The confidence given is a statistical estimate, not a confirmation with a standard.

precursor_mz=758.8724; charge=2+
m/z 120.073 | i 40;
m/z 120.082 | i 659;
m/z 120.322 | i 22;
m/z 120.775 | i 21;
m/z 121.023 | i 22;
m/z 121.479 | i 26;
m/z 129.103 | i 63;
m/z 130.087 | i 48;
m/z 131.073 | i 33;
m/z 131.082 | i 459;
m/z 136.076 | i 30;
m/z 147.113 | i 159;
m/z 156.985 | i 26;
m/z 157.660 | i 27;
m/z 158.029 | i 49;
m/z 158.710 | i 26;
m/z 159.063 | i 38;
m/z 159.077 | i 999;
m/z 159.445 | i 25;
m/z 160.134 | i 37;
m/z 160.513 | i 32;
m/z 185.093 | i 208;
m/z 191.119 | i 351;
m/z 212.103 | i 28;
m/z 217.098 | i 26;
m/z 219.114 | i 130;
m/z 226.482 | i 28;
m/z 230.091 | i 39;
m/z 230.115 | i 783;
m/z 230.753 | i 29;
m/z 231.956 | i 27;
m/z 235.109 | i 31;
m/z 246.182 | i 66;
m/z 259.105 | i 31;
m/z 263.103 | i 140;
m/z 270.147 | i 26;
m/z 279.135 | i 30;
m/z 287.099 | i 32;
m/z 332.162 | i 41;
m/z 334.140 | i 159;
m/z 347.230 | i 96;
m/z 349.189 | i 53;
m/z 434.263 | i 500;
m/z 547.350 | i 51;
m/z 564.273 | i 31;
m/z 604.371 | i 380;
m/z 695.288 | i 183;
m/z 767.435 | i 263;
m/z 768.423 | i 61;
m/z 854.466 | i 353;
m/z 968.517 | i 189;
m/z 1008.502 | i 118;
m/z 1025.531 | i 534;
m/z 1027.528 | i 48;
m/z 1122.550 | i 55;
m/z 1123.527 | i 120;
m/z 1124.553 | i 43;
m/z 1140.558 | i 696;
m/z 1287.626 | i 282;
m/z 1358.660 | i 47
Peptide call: SAAFDGNSYGISTVK (0.99)
PTMs: none | Error: +6.4 ppm | Matched intensity: 86% | Bonds covered: 13 of 14 | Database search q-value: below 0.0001 | Observed mass: 1515.730 Da | Residues whose order the peaks leave open: S1-A2
Explained peaks:
- 159.077: b2
- 230.115: b3
- 1140.558: y11
- 120.082: Imm-F
- 1025.531: y10
- 434.263: y4
- 131.082: a2
- 604.371: y6
- 854.466: y8
- 191.119: internal AF-CO
- 1287.626: y12
- 767.435: y7
- 968.517: y9
- 147.113: y1
- 334.140: internal AFD
- 263.103: internal FD
- 219.114: internal AF
- 1123.527: y11-NH3
- 1008.502: y10-NH3
- 347.230: y3
- 246.182: y2
- 129.103: y1-H2O
- 1122.550: y11-H2O
- 547.350: y5
- 130.087: y1-NH3
- 1358.660: y13
- 287.099: internal DGN
- 259.105: internal GNS
- 235.109: internal FD-CO
- 136.076: Imm-Y
- 212.103: b3-H2O

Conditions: The biological source of the sample is Arabidopsis thaliana. Proteins were proteolysed with trypsin. Data were collected on Q Exactive.